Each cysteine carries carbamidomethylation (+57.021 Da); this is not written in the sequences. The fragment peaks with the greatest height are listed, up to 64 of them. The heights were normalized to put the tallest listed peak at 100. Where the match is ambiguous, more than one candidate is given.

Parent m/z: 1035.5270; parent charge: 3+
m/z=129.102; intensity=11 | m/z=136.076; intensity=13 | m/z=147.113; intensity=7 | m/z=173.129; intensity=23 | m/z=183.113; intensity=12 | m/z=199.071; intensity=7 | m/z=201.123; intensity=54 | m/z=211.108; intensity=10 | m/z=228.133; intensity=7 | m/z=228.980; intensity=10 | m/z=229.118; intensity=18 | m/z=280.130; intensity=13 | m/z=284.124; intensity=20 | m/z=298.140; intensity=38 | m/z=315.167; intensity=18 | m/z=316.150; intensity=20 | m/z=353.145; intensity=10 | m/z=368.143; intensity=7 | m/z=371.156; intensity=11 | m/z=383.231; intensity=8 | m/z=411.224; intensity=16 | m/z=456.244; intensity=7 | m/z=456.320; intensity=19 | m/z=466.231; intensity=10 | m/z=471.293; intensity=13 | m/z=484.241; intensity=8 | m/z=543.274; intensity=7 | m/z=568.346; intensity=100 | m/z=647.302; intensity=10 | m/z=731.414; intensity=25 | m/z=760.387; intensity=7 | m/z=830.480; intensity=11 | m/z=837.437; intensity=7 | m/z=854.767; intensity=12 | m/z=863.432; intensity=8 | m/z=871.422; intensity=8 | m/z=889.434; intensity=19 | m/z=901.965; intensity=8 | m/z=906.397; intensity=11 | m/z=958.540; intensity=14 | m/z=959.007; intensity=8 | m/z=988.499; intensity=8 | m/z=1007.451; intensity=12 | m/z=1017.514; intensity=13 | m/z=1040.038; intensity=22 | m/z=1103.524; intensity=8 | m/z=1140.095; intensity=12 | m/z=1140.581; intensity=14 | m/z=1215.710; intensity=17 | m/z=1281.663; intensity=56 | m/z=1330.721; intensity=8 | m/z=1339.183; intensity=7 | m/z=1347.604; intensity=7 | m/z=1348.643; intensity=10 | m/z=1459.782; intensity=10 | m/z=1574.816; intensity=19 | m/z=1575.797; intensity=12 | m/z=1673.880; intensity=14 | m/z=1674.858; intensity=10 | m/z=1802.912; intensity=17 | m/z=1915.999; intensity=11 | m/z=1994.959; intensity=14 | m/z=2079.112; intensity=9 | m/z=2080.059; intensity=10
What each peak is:
mz,ion
147.113,y1
471.293,y4
568.346,y5
731.414,y6
830.480,y7
1215.710,y11
1330.721,y12
1459.782,y13
1574.816,y14
1673.880,y15
837.437,y15^2
1802.912,y16
901.965,y16^2
1915.999,y17
1040.038,y18^2
1140.095,y20^2
1281.663,y23^2
229.118,b2
316.150,b3
543.274,b5
129.102,y1-18
211.108,b2-18
298.140,b3-18
411.224,b4-18
201.123,a2
228.133,LN internal
284.124,PGE internal
315.167,SLN internal
371.156,PGES internal
484.241,PGESI internal
647.302,PGESIY internal
136.076,immonium Y
Match: EVSLNPGESIYLEVDEDGSLKVYPPNLK 0.99
PTMs: none; Calculated monoisotopic mass: 3103.5601 Da; Error: -0.3 ppm; Intensity explained: 64%; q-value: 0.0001; Precursor neutral mass: 3103.559 Da

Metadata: Recorded for this sample: organism: Metallosphaera javensis; material: whole cells; treatment: none (host monoculture). The enzyme used for digestion was trypsin. The measurements used Orbitrap Exploris 480 as the mass spectrometer and HCD for fragmentation.